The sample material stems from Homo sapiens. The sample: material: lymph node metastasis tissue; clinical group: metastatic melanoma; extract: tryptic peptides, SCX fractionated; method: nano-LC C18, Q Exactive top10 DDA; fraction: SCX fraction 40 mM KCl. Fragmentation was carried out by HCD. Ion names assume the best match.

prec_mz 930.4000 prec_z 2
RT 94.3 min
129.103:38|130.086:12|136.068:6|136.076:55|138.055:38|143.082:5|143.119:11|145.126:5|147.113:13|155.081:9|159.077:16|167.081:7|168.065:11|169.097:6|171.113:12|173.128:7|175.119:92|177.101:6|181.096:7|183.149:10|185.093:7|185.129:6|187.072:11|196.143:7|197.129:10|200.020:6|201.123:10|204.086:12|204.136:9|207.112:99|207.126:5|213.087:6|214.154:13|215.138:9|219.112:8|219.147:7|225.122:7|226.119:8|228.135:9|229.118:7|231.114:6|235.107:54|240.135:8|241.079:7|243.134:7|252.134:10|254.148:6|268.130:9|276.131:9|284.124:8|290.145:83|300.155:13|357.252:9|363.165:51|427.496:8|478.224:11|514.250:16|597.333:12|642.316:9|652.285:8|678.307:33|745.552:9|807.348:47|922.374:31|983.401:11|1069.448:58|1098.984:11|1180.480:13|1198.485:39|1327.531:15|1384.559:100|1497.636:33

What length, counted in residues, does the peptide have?
A total of 16 residues.

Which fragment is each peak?
y(12) 1384.559, a(2) 207.112, y(1) 175.119, y(2) 290.145, y(9) 1069.448, b(2) 235.107, b(3) 363.165, y(7) 807.348, y(10) 1198.485, y(13) 1497.636, y(6) 678.307, y(8) 922.374, int(GE-28) 159.077, y(11) 1327.531, int(LGE) 300.155, y(10)-18 1180.480, int(LG) 171.113, int(GE) 187.072, int(LG-28) 143.119

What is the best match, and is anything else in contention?
SFQLGEEFDETTADDR
Assignment confidence: 99%